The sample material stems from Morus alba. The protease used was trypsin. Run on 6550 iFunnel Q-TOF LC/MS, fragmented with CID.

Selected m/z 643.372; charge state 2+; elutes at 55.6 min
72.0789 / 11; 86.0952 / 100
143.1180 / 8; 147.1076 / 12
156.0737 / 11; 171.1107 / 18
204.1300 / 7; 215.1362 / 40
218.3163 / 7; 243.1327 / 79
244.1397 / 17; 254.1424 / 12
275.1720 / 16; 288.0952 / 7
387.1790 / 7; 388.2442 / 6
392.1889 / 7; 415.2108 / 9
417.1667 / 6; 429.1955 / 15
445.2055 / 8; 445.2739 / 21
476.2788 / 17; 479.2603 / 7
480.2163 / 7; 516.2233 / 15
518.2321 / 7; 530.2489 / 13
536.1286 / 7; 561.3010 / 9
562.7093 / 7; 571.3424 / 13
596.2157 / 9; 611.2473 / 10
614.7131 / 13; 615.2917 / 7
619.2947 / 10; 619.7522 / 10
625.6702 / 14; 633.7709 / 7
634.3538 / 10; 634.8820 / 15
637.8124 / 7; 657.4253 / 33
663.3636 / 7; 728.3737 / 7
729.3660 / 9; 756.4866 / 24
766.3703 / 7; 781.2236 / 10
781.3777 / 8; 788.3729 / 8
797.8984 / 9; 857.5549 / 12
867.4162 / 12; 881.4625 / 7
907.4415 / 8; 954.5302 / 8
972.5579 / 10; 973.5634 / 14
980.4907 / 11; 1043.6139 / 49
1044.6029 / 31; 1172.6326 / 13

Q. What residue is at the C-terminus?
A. Lysine (K).

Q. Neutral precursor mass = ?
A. 1284.729 Da, the result of (m/z minus 1.00728) times 2.

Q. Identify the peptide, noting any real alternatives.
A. IEADTVVIGIGAK
Confidence: 0.99
Could also be: none

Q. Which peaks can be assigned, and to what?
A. imm. V = 72.0789, imm. L/I = 86.0952, IG-CO internal = 143.1180, IG internal = 171.1107, a2 = 215.1362, b2 = 243.1327, y3 = 275.1720, b4 = 429.1955, y5 = 445.2739, b5 = 530.2489, parent-H2O(2+) = 634.3538, y7 = 657.4253, b7 = 728.3737, y8 = 756.4866, y9 = 857.5549, y10 = 972.5579, y11 = 1043.6139, y12 = 1172.6326

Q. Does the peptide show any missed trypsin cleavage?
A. Missed cleavages: none.

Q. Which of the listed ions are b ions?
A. b2, b4, b5 and b7.

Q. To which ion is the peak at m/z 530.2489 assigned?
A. That peak, m/z 530.2489, is b5: the first 5 residues (IEADT), charge 1+.